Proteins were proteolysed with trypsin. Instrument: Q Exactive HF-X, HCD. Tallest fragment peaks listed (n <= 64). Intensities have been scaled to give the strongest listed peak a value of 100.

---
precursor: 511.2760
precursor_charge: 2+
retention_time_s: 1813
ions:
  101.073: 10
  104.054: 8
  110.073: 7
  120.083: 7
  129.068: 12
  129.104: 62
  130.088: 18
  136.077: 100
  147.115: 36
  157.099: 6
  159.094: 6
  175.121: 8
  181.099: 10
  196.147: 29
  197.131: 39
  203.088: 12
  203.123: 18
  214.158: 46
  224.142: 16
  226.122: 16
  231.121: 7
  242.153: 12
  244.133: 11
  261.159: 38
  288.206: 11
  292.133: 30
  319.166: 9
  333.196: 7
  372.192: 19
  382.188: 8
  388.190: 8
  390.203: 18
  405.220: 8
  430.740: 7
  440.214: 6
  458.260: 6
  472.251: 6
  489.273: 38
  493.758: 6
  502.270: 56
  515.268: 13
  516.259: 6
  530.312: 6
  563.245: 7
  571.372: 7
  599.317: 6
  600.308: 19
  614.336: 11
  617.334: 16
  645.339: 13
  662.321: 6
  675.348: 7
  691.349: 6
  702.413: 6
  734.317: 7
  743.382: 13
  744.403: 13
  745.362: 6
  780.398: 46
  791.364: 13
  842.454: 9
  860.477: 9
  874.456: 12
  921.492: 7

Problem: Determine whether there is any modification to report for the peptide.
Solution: No, there is none to report.

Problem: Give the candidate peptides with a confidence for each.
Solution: QIYQVENK
Confidence: 99%

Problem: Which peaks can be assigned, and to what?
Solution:
101.07 a1
129.10 y1-18
130.09 y1-17
136.08 immonium Y
147.12 y1
214.16 a2
224.14 b2-18
242.15 b2
244.13 y2-17
261.16 y2
292.13 int YQ
372.19 y3-18
382.19 y6-17(2+)
388.19 b3-17
390.20 y3
405.22 b3
489.27 y4
502.27 prec-18(2+)
515.27 b4-18
599.32 y5-18
600.31 y5-17
614.34 b5-18
617.33 y5
743.38 b6-18
780.40 y6

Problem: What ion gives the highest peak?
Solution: m/z 136.077 is immonium Y: the immonium ion of tyrosine.